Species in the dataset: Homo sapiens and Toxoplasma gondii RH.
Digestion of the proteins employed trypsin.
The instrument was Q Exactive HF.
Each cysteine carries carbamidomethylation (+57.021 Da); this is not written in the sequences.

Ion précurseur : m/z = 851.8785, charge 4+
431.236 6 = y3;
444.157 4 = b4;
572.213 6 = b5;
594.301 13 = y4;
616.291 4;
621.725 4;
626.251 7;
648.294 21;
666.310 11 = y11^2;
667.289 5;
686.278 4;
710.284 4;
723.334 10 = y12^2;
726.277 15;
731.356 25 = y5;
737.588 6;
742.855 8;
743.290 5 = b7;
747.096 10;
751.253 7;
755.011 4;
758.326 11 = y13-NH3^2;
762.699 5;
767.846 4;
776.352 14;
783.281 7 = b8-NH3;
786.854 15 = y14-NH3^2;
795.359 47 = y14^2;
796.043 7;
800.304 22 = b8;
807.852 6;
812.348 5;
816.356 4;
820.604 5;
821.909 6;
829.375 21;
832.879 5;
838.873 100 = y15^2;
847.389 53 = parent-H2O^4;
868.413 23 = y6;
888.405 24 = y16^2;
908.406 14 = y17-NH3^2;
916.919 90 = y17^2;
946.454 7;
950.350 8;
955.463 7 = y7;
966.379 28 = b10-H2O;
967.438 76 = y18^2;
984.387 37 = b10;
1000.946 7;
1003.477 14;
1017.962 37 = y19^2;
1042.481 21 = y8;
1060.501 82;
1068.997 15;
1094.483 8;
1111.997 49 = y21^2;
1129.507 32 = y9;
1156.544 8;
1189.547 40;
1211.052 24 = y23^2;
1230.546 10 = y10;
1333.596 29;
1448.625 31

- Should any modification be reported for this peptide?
  No, none.

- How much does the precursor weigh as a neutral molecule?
  The value is 3403.485 Da, the product of (m/z − 1.00728) and 4.

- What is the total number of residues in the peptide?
  It has 33 residues.

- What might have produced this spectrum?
  CPDAQNGGPSPTSTTTGVSGSNTTSSSHHYQQR
Conf.: 99%

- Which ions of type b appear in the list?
  b4, b5, b7, b8 and b10.

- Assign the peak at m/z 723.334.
  It is y12^2 at m/z 723.334: the last 12 residues (NTTSSSHHYQQR), charge 2+.